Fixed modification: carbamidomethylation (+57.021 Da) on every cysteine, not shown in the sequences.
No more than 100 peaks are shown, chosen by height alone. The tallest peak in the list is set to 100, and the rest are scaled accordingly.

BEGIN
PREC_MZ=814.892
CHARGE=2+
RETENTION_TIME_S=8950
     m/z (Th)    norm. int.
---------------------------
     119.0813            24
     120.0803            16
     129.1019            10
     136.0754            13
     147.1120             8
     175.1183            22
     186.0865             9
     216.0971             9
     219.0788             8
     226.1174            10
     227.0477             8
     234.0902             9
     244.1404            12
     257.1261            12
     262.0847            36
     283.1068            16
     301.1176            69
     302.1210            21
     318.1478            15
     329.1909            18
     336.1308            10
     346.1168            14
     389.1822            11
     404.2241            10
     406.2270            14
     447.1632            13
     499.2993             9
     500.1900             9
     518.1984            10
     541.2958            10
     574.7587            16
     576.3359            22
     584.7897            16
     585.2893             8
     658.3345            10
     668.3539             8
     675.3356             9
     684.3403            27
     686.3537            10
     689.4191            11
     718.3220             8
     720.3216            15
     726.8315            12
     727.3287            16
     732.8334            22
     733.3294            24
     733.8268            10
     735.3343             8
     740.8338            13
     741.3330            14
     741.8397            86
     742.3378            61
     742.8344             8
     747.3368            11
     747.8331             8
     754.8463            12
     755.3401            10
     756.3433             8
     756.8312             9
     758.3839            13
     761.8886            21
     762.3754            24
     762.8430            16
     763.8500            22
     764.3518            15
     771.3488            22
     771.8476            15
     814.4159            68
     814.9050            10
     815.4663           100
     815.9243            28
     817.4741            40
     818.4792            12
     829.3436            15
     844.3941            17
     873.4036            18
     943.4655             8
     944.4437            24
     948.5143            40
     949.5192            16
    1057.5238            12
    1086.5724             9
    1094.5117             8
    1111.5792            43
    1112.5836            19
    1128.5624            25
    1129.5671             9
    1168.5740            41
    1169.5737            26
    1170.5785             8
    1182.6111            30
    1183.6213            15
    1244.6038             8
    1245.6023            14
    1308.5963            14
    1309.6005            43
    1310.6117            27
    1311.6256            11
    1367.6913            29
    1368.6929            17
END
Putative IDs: {"TCGQAYMGAIGLTGTK": "99%"}
Mods: only the fixed ones
Monoisotopic mass: 1627.7698 Da
Bond coverage: 9 of 15
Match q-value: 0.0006
Precursor neutral mass: 1627.769 Da
Cleavage: one end was not made by the enzyme
Residues the ladder does not order: T1-C2, G3-Q4, G8-A9, G11-L12, T13-T15
Matched peaks:
y1-H2O: 129.1019
immonium Y: 136.0754
y1: 147.1120
a2: 234.0902
b2: 262.0847
internal-CGQ: 346.1168
y4: 406.2270
b4: 447.1632
b5-H2O: 500.1900
b5: 518.1984
y6: 576.3359
y7: 689.4191
y9: 817.4741
y9 iso1: 818.4792
y10: 948.5143
y10 iso1: 949.5192
y11: 1111.5792
y11 iso1: 1112.5836
y12: 1182.6111
y12 iso1: 1183.6213
y14: 1367.6913
y14 iso1: 1368.6929

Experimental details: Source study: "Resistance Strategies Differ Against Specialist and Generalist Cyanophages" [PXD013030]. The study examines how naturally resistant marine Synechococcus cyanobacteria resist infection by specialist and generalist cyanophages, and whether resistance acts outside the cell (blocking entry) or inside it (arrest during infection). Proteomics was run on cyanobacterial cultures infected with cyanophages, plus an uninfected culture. The sample: organism: Synechococcus; treatment: cyanophage infection. The digest was prepared with trypsin. The measurements used Q Exactive as the mass spectrometer and HCD for fragmentation.